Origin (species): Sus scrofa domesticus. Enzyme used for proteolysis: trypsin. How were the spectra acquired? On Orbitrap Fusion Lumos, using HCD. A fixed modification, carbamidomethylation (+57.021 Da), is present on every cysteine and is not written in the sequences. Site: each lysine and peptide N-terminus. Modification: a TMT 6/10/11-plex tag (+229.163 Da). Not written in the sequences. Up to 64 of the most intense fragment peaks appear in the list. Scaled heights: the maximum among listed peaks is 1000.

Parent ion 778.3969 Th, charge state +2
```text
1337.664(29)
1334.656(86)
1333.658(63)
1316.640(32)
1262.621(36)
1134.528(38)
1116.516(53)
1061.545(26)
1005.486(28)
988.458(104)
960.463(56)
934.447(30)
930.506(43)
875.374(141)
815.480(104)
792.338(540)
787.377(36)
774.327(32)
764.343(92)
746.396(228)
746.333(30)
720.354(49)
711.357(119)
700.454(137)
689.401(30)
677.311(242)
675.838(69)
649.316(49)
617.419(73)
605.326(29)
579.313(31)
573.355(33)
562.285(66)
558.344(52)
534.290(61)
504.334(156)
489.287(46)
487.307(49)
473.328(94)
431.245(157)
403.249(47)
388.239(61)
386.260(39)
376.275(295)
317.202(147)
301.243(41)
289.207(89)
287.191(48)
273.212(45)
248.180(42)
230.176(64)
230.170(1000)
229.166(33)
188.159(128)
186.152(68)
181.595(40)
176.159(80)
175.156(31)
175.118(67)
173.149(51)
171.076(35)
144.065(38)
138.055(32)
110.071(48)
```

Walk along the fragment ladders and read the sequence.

The precursor ion (m/z 778.3969, charge 2+) has a neutral mass of 1554.779 Da.

Start at 19.018 (water plus a proton) and follow the y series from the C-terminus:
y1 376.275: +357.257 = K(+229.16)
y2 504.334: +128.059 = Q
y3 617.419: +113.085 = L/I
Last y ion to MH+: 938.37 = residues left unassigned

b series from the N-terminal end, starting value H+ (1.007):
b1 317.202: +316.195 = S with the terminal +229.16
b2 431.245: +114.043 = N
b3 562.285: +131.040 = M
b4 677.311: +115.026 = D
b5 792.338: +115.027 = D

From b 792.338, y 617.419 and the neutral mass: 147.04 = M(+15.99)

Assigned peptide SNMDDM[+15.9949]LQK, theoretical mass 1554.779 Da. Telling L from I takes more than these masses.

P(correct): 0.99
Fragment matches: 376.275 -> y1+, 504.334 -> y2+, 617.419 -> y3+, 317.202 -> b1+, 431.245 -> b2+, 562.285 -> b3+, 677.311 -> b4+, 792.338 -> b5+, 487.307 -> y2-NH3+, 700.454 -> y4-CH4SO+, 815.480 -> y5-CH4SO+, 930.506 -> y6-CH4SO+, 1061.545 -> y7-CH4SO+, 774.327 -> b5-H2O+, 875.374 -> b6-CH4SO+, 988.458 -> b7-CH4SO+, 1116.516 -> b8-CH4SO+, 289.207 -> a1+, 403.249 -> a2+, 534.290 -> a3+, 649.316 -> a4+, 764.343 -> a5+, 746.396 -> parent-CH4SO++, 230.170 -> intact tag